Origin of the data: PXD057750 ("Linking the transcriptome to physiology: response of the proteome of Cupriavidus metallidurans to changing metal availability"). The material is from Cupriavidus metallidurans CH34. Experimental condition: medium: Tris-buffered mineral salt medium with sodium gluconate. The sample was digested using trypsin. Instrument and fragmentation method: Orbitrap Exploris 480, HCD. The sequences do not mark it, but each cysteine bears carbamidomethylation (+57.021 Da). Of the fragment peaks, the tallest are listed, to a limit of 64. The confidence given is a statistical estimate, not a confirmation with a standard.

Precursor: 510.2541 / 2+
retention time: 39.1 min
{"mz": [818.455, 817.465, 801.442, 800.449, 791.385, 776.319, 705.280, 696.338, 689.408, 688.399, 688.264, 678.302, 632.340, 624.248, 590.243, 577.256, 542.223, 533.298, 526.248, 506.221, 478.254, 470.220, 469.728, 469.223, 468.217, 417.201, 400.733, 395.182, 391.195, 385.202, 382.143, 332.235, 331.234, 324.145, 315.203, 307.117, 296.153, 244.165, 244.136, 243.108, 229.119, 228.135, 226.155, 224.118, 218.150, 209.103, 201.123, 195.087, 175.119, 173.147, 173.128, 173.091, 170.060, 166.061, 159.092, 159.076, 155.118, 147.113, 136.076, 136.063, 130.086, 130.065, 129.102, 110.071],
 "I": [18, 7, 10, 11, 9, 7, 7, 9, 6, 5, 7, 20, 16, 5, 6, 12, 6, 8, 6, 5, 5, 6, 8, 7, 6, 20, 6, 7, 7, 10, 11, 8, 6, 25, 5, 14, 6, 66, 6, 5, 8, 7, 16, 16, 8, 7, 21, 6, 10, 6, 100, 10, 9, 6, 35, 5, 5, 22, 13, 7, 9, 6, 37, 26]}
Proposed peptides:
1. LDLTADTDR (90%)
Chemical formula: C41H70N12O18
Theoretical neutral mass: 1018.4931 Da
Mass error: +0.5 ppm
Cleavages seen: 6 of 8
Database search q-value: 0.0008
Species: Cupriavidus metallidurans
Measured neutral mass: 1018.494 Da
Order not fixed by the main ion series: L1-D2, T7-D8
Fragment ions:
201.123: a2
678.302: y6
577.256: y5
175.119: y1
791.385: y7
229.119: b2
391.195: y3
506.221: y4